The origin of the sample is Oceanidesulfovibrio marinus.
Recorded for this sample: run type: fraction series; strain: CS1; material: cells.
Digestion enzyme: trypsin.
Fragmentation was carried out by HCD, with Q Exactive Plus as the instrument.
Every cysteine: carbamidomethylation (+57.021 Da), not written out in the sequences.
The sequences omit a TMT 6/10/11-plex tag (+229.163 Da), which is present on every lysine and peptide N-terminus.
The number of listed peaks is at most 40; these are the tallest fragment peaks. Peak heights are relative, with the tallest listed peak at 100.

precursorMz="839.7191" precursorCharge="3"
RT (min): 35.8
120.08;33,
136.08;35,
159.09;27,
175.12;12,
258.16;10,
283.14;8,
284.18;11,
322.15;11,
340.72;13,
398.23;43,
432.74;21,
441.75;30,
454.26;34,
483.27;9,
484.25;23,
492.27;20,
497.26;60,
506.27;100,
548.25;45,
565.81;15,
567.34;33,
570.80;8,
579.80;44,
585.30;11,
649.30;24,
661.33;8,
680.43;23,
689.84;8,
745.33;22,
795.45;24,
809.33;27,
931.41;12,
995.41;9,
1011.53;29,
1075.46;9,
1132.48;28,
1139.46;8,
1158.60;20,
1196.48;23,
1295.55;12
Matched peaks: 175.12 y(1) | 322.15 y(2) | 548.25 y(4) | 649.30 y(5) | 809.33 y(6) | 995.41 y(7) | 1139.46 y(9) | 1196.48 y(10) | 454.26 b(2) | 567.34 b(3) | 284.18 b(3)++ | 680.43 b(4) | 340.72 b(4)++ | 795.45 b(5) | 398.23 b(5)++ | 441.75 b(6)++ | 1011.53 b(7) | 506.27 b(7)++ | 1158.60 b(8) | 579.80 b(8)++ | 661.33 b(9)++ | 689.84 b(10)++ | 258.16 y(2)-CH4SO | 484.25 y(4)-CH4SO | 585.30 y(5)-CH4SO | 745.33 y(6)-CH4SO | 931.41 y(7)-CH4SO | 1075.46 y(9)-CH4SO | 1132.48 y(10)-CH4SO | 1295.55 y(11)-CH4SO | 432.74 b(6)-H2O++ | 497.26 b(7)-H2O++ | 570.80 b(8)-H2O++ | 120.08 imm F | 136.08 imm Y | 159.09 imm W
Peptide: SHIIDSEFYGGSWCTPEM(ox)R (prob. 0.99)
Modified residues: oxidation on M18 | Calculated mass: 2516.1303 Da | Mass error: +2.0 ppm | Explained intensity: 94% | Bond coverage: 15 of 18 | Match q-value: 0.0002 | Protein match: Adenylosuccinate lyase (DQK91_02565, A0A6P1ZM09) | Location: 2-20 | Protein's organism: Oceanidesulfovibrio marinus | Measured neutral mass: 2516.135 Da | Residues whose order the peaks leave open: S1-H2, G11-S12, P16-E17